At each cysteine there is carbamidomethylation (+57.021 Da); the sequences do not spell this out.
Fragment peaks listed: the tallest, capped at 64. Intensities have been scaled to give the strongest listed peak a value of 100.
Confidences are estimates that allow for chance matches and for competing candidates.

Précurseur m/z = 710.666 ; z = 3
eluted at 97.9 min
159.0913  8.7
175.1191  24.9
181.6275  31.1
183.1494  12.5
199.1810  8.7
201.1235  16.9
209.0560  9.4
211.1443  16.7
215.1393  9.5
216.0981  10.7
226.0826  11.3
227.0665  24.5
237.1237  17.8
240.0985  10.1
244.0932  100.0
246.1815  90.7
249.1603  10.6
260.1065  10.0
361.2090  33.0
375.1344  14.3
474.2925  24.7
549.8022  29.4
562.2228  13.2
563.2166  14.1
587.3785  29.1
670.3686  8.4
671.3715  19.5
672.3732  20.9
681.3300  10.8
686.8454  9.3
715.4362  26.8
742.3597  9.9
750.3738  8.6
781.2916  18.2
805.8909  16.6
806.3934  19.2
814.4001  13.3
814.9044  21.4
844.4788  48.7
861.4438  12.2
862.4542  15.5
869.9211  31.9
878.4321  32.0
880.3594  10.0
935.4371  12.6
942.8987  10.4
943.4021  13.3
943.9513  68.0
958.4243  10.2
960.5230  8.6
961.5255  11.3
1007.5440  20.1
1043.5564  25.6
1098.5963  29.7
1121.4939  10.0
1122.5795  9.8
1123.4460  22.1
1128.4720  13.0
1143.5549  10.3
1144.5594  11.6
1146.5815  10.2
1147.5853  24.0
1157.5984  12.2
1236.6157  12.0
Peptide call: unassigned
Observed mass: 2128.976 Da

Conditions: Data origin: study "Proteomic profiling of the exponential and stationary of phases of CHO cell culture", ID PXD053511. The sample was prepared from Cricetulus griseus. Recorded for this sample: strain: CHO-K1GS (non-antibody producing); material: cell pellet; medium: CD FortiCHO with 4 mM L-glutamine; treatment: cycloheximide before harvest; dose: 100 µg/ml for 5 min; time: 96 h (exponential phase). Proteins were proteolysed with trypsin. The measurements used Orbitrap Eclipse as the mass spectrometer and HCD for fragmentation.